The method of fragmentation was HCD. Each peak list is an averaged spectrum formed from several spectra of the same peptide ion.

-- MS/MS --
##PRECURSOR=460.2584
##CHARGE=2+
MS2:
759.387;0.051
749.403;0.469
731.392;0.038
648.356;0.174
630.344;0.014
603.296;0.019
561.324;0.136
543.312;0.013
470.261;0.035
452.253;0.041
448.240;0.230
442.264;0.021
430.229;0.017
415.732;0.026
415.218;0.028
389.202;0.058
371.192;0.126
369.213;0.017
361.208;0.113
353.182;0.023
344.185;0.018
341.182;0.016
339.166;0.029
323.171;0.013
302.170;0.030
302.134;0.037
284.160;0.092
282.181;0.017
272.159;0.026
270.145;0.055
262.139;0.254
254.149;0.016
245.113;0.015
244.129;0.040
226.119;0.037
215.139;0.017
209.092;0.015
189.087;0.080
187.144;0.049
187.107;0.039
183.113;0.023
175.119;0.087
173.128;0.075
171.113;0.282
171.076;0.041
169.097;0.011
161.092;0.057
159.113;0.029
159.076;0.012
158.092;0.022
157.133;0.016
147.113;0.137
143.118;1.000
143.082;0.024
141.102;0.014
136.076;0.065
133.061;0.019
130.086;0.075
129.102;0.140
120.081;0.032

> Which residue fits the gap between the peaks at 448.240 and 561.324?
Measured gap 113.084 versus residue mass 113.084: a match to leucine or isoleucine (L/I).

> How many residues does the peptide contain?
9 residues.

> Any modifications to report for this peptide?
Nope.

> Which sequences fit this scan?
AVTSLSVDK
How sure: 0.99

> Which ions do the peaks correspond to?
147.113 is y1, 262.139 is y2, 361.208 is y3, 448.240 is y4, 561.324 is y5, 648.356 is y6, 749.403 is y7, 171.113 is b2, 272.159 is b3, 129.102 is y1-H2O, 130.086 is y1-NH3, 244.129 is y2-H2O, 245.113 is y2-NH3, 344.185 is y3-NH3, 430.229 is y4-H2O, 543.312 is y5-H2O, 630.344 is y6-H2O, 731.392 is y7-H2O, 415.732 is y8-H2O++, 254.149 is b3-H2O, 341.182 is b4-H2O, 143.118 is a2, 159.113 is internal SV-CO, 161.092 is internal TS-CO, 169.097 is internal SV-H2O, 171.076 is internal TS-H2O, 187.107 is internal SV, 189.087 is internal TS, 284.160 is internal TSL-H2O, 302.134 is internal SVD, 302.170 is internal TSL, 389.202 is internal TSLS, 415.218 is internal LSVD

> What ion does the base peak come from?
The ion at m/z 143.118 is a2, corresponding to the first 2 residues (AV), charge 1+, minus CO.